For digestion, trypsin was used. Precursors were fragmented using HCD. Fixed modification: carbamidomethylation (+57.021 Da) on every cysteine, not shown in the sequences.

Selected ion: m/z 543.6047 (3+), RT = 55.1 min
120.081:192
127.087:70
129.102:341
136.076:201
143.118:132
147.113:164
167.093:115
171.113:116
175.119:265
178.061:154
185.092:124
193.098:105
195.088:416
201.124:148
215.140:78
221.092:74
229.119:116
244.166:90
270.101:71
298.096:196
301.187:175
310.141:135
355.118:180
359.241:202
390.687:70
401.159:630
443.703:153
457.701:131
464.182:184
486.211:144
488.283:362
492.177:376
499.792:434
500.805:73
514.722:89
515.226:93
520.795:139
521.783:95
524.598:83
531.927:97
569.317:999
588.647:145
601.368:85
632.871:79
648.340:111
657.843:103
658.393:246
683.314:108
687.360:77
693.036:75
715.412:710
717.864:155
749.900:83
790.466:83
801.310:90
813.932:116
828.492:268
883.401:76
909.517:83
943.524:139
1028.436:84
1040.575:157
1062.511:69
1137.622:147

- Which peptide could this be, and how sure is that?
  - GHCHPPDLGGLEALR (prob. 0.99)

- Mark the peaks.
  y11²⁺ (569.317) | y7 (715.412) | b7²⁺ (401.159) | b2 (195.088) | b4 (492.177) | y4 (488.283) | y8 (828.492) | y1 (175.119) | y6 (658.393) | y3 (359.241) | int HC (298.096) | a4 (464.182) | b3 (355.118) | y5²⁺ (301.187) | y10 (1040.575) | y13²⁺ (717.864) | b3²⁺ (178.061) | int DL-CO (201.124) | y11 (1137.622) | b9²⁺ (486.211) | y10²⁺ (520.795) | y9 (943.524) | int PPD (310.141) | int LG-CO (143.118) | b8²⁺ (457.701) | int DL (229.119) | int LG (171.113) | a2 (167.093) | b10²⁺ isotope (515.226) | b7 (801.310) | b10²⁺ (514.722) | y5 (601.368) | b10 (1028.436) | y14³⁺ (524.598) | int HC-CO (270.101)